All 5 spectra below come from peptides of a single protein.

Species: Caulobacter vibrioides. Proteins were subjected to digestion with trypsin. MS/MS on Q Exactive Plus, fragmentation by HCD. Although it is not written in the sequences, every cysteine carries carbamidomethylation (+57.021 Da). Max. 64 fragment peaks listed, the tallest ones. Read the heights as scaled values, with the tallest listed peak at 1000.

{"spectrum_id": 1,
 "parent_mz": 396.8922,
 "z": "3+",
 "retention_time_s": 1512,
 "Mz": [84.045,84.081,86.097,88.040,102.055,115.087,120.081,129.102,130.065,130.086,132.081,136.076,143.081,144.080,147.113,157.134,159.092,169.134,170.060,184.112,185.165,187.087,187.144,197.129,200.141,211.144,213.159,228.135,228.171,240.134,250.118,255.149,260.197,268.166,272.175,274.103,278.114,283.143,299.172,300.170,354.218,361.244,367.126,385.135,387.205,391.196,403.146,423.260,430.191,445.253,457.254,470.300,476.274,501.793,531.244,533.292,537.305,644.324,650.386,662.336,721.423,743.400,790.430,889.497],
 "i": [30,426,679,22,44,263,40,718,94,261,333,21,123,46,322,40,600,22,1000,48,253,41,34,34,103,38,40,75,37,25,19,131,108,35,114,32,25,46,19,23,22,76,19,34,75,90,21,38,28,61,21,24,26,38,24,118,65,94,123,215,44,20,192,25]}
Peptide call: WLVKEGDTIK
Assignment confidence: very high, 99%
Could also be: none found
Fragment ions:
* 84.045 = imm. E-H2O
* 84.081 = imm. K-NH3
* 86.097 = imm. L/I
* 88.040 = imm. D
* 102.055 = imm. E
* 129.102 = y1-H2O
* 130.086 = y1-NH3
* 147.113 = y1
* 159.092 = imm. W
* 260.197 = y2
* 272.175 = a2
* 274.103 = internal GDT
* 300.170 = b2
* 361.244 = y3
* 387.205 = y7-NH3++
* 403.146 = internal EGDT
* 430.191 = internal KEGD
* 445.253 = y8++
* 470.300 = internal LVKE
* 476.274 = y4
* 501.793 = y9++
* 533.292 = y5
* 644.324 = y6-H2O
* 662.336 = y6
* 790.430 = y7
* 889.497 = y8
Apparently also in the isolation window: AALNYLK (2+), giving b2 143.081, y3 423.260, y4 537.305, y5 650.386, y6 721.423

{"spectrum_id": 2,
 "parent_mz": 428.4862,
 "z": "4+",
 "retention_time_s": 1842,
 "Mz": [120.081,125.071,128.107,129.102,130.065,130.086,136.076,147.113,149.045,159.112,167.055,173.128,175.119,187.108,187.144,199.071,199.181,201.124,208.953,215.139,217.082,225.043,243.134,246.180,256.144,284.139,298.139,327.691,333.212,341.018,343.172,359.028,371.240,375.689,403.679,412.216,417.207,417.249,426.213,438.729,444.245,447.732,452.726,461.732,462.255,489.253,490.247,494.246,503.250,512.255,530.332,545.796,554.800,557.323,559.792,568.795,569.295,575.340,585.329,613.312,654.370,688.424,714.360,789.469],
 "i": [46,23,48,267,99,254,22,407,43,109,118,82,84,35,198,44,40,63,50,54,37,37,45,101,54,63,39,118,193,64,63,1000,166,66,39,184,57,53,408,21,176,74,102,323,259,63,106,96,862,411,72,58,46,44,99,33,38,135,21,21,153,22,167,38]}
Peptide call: TIRPMDHATILESVK
Assignment confidence: very high, 99%
Could also be: none found
Fragment ions:
* 129.102 = y1-H2O
* 130.086 = y1-NH3
* 147.113 = y1
* 159.112 = internal SV-CO
* 187.108 = internal SV
* 187.144 = a2
* 199.071 = internal ES-H2O
* 215.139 = b2
* 217.082 = internal ES
* 243.134 = internal LE
* 246.180 = y2
* 333.212 = y3
* 371.240 = b3
* 417.207 = b7-H2O++
* 426.213 = b7++
* 444.245 = y4-H2O
* 452.726 = b8-H2O++
* 461.732 = b8++
* 462.255 = y4
* 489.253 = b13+++
* 503.250 = b9-H2O++
* 512.255 = b9++
* 559.792 = b10-H2O++
* 568.795 = b10++
* 569.295 = b10++ isotope
* 575.340 = y5
* 613.312 = y11-H2O++
* 688.424 = y6
* 714.360 = b6
* 789.469 = y7

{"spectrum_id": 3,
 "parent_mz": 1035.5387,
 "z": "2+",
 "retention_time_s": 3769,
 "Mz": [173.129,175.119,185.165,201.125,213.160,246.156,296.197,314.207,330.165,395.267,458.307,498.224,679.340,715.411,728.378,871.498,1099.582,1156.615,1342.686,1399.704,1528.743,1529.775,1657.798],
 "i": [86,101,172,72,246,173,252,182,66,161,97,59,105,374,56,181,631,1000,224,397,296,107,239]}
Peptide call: LVTVEEGWGPMGVGAEIVAR
Assignment confidence: very high, 99%
Could also be: none found
Fragment ions:
* 173.129 = internal VT-CO
* 175.119 = y1
* 185.165 = a2
* 201.125 = internal VT
* 213.160 = b2
* 246.156 = y2
* 296.197 = b3-H2O
* 314.207 = b3
* 330.165 = internal TVE
* 395.267 = b4-H2O
* 458.307 = y4
* 715.411 = y7
* 728.378 = b7
* 871.498 = y9
* 1099.582 = y11
* 1156.615 = y12
* 1342.686 = y13
* 1399.704 = y14
* 1528.743 = y15
* 1657.798 = y16

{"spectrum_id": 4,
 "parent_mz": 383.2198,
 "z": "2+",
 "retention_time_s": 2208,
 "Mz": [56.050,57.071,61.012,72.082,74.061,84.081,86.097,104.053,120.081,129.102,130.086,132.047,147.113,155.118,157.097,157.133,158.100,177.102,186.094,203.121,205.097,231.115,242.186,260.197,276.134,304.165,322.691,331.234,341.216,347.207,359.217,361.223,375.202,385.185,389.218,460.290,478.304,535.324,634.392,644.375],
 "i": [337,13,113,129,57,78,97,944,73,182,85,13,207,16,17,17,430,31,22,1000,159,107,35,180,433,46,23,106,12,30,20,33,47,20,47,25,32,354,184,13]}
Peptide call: MVGFALK
Assignment confidence: very high, 99%
Could also be: none found
Fragment ions:
* 72.082 = imm. V
* 84.081 = imm. K-NH3
* 86.097 = imm. L/I
* 104.053 = imm. M
* 120.081 = imm. F
* 129.102 = y1-H2O
* 130.086 = y1-NH3
* 147.113 = y1
* 157.097 = internal VG
* 177.102 = internal GF-CO
* 203.121 = a2
* 205.097 = internal GF
* 231.115 = b2
* 242.186 = y2-H2O
* 260.197 = y2
* 276.134 = internal GFA
* 304.165 = internal VGF
* 331.234 = y3
* 375.202 = internal VGFA
* 389.218 = internal GFAL
* 460.290 = y4-H2O
* 478.304 = y4
* 535.324 = y5
* 634.392 = y6

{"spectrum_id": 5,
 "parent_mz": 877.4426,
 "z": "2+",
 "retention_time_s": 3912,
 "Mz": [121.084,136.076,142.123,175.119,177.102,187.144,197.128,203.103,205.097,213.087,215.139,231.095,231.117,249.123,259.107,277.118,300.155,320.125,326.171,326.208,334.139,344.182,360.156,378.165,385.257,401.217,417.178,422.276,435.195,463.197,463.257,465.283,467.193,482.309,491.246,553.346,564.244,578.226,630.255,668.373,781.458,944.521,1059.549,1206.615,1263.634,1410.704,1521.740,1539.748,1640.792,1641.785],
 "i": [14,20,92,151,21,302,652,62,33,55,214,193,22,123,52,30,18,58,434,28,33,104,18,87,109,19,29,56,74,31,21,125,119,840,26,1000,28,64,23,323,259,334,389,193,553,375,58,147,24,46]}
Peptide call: ITEFGFDYLDAPPLR
Assignment confidence: very high, 99%
Could also be: none found
Fragment ions:
* 136.076 = imm. Y
* 175.119 = y1
* 177.102 = internal FG-CO
* 187.144 = a2
* 197.128 = b2-H2O
* 205.097 = internal FG
* 215.139 = b2
* 249.123 = internal EF-CO
* 259.107 = internal EF-H2O
* 277.118 = internal EF
* 300.155 = internal LDA
* 320.125 = internal GFD
* 326.171 = b3-H2O
* 334.139 = internal EFG
* 344.182 = b3
* 360.156 = internal TEF-H2O
* 378.165 = internal TEF
* 385.257 = y3
* 463.257 = a4
* 465.283 = y4-NH3
* 467.193 = internal FGFD
* 482.309 = y4
* 491.246 = b4
* 553.346 = y5
* 668.373 = y6
* 781.458 = y7
* 944.521 = y8
* 1059.549 = y9
* 1206.615 = y10
* 1263.634 = y11
* 1410.704 = y12
* 1521.740 = y13-H2O
* 1539.748 = y13
* 1640.792 = y14
* 1641.785 = y14 isotope

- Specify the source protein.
  Pyruvate dehydrogenase E1 component subunit beta (CCNA_01800, A0A0H3C950).

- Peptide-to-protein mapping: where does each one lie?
  WLVKEGDTIK (21-30), MVGFALK (337-343), TIRPMDHATILESVK (362-376), LVTVEEGWGPMGVGAEIVAR (381-400), ITEFGFDYLDAPPLR (401-415).

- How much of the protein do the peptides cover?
  In residues: 67 of 450, or 15%.